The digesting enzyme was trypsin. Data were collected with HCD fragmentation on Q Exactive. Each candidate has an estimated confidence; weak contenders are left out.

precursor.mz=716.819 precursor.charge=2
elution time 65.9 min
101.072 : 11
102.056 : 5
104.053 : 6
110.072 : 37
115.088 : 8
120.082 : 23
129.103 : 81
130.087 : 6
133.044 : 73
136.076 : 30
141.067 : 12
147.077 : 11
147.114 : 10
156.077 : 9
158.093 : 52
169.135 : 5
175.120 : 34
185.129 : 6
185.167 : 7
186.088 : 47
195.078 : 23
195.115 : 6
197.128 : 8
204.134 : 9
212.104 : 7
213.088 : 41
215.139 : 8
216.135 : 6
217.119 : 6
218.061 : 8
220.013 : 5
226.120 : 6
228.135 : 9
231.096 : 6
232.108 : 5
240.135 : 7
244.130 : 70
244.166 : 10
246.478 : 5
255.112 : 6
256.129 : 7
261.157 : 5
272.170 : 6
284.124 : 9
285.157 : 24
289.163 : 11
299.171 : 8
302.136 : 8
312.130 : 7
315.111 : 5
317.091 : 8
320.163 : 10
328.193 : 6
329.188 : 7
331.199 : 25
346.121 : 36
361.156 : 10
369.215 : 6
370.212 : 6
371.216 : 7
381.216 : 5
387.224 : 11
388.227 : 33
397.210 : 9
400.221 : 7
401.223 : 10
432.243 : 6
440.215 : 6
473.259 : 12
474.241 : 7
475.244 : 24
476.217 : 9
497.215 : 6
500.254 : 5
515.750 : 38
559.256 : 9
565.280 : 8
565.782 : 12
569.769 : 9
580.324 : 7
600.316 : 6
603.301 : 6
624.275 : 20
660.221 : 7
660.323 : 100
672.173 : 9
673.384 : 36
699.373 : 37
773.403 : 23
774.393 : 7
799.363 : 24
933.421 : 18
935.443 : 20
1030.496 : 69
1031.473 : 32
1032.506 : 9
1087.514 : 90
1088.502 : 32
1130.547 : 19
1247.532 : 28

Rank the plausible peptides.
NAC(cam)GPC(cam)IGQWNR
Match confidence: very strong, 99%

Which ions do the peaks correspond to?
{"101.07": "immonium Q", "133.04": "immonium C(cam)", "158.09": "a2", "175.12": "y1", "186.09": "b2", "289.16": "y2", "299.17": "internal-IGQ", "315.11": "internal-C(cam)GP", "346.12": "b3", "475.24": "y3", "515.75": "y8^2", "603.30": "y4", "624.28": "y10^2", "660.22": "b6", "660.32": "y5", "773.40": "y6", "933.42": "y7", "1030.50": "y8", "1087.51": "y9", "1247.53": "y10"}

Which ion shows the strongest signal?
The ion y5 gives the peak at m/z 660.323; it corresponds to the last 5 residues (GQWNR), charge 1+.